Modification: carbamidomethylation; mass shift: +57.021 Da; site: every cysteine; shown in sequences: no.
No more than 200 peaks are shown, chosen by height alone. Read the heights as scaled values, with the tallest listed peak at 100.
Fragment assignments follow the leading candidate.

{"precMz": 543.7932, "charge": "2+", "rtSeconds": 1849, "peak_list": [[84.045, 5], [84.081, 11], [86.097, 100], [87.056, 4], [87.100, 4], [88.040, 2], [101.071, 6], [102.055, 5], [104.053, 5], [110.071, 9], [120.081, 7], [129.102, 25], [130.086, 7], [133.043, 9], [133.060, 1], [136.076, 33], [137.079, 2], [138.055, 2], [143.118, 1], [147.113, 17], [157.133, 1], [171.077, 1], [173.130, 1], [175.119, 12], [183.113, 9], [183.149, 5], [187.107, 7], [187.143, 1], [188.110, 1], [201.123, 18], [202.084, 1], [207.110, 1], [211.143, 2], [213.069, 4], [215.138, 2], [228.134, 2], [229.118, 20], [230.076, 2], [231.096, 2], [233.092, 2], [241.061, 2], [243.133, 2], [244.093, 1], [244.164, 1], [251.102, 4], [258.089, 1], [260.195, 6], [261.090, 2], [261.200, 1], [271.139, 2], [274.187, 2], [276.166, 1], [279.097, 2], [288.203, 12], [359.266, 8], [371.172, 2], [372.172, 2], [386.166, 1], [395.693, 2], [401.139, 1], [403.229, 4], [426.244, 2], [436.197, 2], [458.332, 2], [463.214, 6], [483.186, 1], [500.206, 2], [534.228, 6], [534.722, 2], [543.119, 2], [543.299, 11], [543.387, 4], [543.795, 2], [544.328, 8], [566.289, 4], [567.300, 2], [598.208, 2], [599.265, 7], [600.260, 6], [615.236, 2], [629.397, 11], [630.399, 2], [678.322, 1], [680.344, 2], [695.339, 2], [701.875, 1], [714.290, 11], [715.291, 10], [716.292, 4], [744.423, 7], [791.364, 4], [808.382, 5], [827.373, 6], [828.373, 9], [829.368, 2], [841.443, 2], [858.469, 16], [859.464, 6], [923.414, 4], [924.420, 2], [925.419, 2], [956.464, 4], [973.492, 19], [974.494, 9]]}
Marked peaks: 84.081 -> K-NH3 immonium | 86.097 -> L/I immonium | 87.056 -> N immonium | 87.100 -> L/I immonium M+1 | 88.040 -> D immonium | 129.102 -> y1-H2O | 130.086 -> y1-NH3 | 147.113 -> y1 | 201.123 -> a2 | 229.118 -> b2 | 230.076 -> DN internal | 260.195 -> y2 | 261.200 -> y2 M+1 | 271.139 -> GNV internal | 359.266 -> y3 | 386.166 -> DGNV internal | 401.139 -> NDGN internal | 458.332 -> y4 | 543.795 -> precursor²⁺ | 629.397 -> y6 | 630.399 -> y6 M+1 | 744.423 -> y7 | 841.443 -> y8-NH3 | 858.469 -> y8 | 956.464 -> y9-NH3 | 973.492 -> y9 | 974.494 -> y9 M+1
ID: IDNDGNVVIK, probability 99%
Chemical formula: C46H79N13O17
Intensity explained: 48%
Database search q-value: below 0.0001
Protein: Translation initiation factor eIF2B subunit epsilon (100124261, A0A7M7GI76)
Protein positions: 421-430
Probable co-eluting peptide: CPLDYCTR (2+, m/z 542.73): 175.119 -> y1 | 258.089 -> b2 | 276.166 -> y2 | 371.172 -> b3 | 436.197 -> y3 | 714.290 -> y5 | 827.373 -> y6 | 924.420 -> y7

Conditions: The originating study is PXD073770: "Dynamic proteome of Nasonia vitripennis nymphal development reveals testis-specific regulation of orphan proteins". Species of origin: Nasonia vitripennis. Enzymatic digestion was performed using trypsin. Spectra from Q Exactive HF.